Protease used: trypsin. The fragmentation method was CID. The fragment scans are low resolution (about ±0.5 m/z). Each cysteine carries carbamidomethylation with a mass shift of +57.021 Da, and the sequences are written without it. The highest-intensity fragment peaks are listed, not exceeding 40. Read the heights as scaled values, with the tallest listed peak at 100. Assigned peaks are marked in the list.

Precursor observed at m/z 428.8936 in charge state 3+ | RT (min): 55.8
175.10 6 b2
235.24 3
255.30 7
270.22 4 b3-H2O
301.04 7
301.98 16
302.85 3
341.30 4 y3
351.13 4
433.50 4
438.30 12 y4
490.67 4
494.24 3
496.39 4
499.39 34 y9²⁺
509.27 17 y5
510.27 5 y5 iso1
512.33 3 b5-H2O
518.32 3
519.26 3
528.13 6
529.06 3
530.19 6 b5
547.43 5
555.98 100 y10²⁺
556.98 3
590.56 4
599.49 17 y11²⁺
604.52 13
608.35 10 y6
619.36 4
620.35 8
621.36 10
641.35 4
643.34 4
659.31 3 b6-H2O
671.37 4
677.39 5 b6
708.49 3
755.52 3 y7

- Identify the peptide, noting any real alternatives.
  SSLNQFVAPHGK
ID confidence: high, 99%

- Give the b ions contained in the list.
  b2, b5 and b6.

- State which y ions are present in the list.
  y3, y4, y5, y6, y7, y9, y10 and y11.